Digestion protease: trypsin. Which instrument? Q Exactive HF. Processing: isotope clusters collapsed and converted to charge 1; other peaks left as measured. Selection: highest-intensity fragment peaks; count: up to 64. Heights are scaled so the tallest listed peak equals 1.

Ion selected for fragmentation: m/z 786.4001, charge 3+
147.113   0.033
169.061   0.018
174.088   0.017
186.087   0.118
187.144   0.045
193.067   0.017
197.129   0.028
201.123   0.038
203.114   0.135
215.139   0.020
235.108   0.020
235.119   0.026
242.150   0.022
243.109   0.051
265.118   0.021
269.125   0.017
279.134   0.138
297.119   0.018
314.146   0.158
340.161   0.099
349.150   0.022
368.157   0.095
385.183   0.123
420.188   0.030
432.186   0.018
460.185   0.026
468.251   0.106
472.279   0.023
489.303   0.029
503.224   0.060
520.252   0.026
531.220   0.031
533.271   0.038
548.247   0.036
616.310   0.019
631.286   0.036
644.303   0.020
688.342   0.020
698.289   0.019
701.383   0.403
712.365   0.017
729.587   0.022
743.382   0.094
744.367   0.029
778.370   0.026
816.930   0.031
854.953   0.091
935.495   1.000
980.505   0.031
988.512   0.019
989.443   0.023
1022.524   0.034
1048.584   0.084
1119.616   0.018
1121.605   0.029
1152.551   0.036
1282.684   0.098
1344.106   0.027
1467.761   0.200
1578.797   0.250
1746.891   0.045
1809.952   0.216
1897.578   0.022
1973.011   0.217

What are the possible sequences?
1. AGGQAYTIQGQYAIPHPDQLTK - almost certain

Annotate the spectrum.
mz,ion
147.113,y1
489.303,y4
701.383,y6
935.495,y8
468.251,y8++
1048.584,y9
1119.616,y10
1282.684,y11
1467.761,y13
854.953,y15++
1809.952,y16
1973.011,y17
1022.524,y18++
186.087,b3
314.146,b4
385.183,b5
548.247,b6
472.279,y4-NH3
1578.797,y14-NH3
297.119,b4-NH3
368.157,b5-NH3
531.220,b6-NH3
631.286,b7-H2O
744.367,b8-H2O
520.252,a6
187.144,int(TI-CO)
197.129,int(TI-H2O)
215.139,int(TI)
235.108,int(AY)
235.119,int(PH)
242.150,int(IQ)
243.109,int(GGQ)
265.118,int(YT)
349.150,int(GQY)
420.188,int(GQAY)
688.342,int(PHPDQL)